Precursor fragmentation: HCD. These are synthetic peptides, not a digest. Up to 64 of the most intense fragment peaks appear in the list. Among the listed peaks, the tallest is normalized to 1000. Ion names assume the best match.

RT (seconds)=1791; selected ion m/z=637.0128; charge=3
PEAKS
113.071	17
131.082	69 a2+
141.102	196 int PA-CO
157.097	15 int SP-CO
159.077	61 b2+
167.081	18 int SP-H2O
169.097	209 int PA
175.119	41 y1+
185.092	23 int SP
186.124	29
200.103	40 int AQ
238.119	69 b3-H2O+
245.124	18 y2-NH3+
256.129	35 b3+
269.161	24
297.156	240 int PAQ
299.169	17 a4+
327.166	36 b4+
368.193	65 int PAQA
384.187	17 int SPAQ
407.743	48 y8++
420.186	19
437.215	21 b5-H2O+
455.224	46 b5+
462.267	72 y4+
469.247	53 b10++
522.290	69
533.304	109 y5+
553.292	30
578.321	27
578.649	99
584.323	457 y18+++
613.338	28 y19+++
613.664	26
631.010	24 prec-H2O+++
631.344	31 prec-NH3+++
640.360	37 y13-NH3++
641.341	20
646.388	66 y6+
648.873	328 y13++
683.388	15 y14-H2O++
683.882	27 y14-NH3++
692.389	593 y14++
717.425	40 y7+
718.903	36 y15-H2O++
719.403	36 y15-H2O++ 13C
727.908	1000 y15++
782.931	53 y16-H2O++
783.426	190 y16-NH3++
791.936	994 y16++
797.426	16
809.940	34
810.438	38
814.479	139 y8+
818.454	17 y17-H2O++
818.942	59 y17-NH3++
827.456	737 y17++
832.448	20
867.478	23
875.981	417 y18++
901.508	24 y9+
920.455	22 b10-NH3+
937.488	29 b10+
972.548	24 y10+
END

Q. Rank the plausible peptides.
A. ASPAQASPARASPALASLSR
Certainty: 99%
Alternatives: none close